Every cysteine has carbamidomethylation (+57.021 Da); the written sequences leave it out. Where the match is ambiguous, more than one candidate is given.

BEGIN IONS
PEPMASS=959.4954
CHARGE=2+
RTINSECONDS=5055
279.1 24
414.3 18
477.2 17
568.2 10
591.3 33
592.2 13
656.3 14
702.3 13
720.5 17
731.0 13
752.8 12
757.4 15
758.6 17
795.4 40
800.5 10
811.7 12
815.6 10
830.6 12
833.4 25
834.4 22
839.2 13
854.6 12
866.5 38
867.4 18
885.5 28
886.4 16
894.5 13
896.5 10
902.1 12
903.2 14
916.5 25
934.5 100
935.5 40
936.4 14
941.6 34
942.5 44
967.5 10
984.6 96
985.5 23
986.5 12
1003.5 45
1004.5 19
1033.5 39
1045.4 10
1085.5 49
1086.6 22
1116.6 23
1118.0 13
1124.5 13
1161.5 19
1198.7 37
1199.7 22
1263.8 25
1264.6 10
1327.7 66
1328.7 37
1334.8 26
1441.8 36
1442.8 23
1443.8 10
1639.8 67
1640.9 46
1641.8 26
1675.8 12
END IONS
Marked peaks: 279.1 y2+ +PY, 477.2 y4+ +PT, 591.3 y5+ +N, 720.5 y6+ +E, 833.4 y7+ +L, 934.5 y8+ +T, 1033.5 y9+ +V, 1161.5 y10+ +Q, 757.4 b7+, 885.5 b8+ +Q, 984.6 b9+ +V, 1085.5 b10+ +T, 1198.7 b11+ +L, 1327.7 b12+ +E, 1441.8 b13+ +N, 1639.8 b15+ +PT, 702.3 y6-H2O+, 916.5 y8-H2O+, 967.5 b9-NH3+, 592.2 y5+ isotope, 886.4 b8+ isotope, 935.5 y8+ isotope, 985.5 b9+ isotope, 1086.6 b10+ isotope, 1199.7 b11+ isotope, 1328.7 b12+ isotope, 1442.8 b13+ isotope, 1640.9 b15+ isotope
Likeliest peptide: AIDDKTLQVTLENPTPY
Reliability: 0.99
Other candidates: none close
Chemical formula: C85H136N20O30; Precursor mass error: +1.6 ppm; Explained intensity: 59%; Cleavages seen: 8 of 16; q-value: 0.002; From protein: Oligopeptide transport system substrate-binding protein (HNR31_001697, A0A7W0BXU7); Neutral mass: 1916.976 Da; Cleavage: one end was not made by the enzyme; Stretches of unproven order: A1-L7, P14-T15, P16-Y17

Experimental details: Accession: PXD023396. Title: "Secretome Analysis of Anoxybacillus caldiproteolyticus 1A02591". The sample analysed here came from Thermaerobacillus caldiproteolyticus. Sample details: strain: 1A02591; material: culture supernatant (secretome); medium: casein medium (0.3% casein, 0.2% yeast extract, artificial seawater, pH 7.5); time: 12 h growth at 55°C; extract: TCA/acetone precipitated proteins, trypsin digest; genome: JAEILW000000000. The peptides result from digestion with trypsin. Instrument: LTQ Orbitrap Elite; fragmentation: CID. Low-resolution MS/MS; allow 0.5 m/z on fragment masses.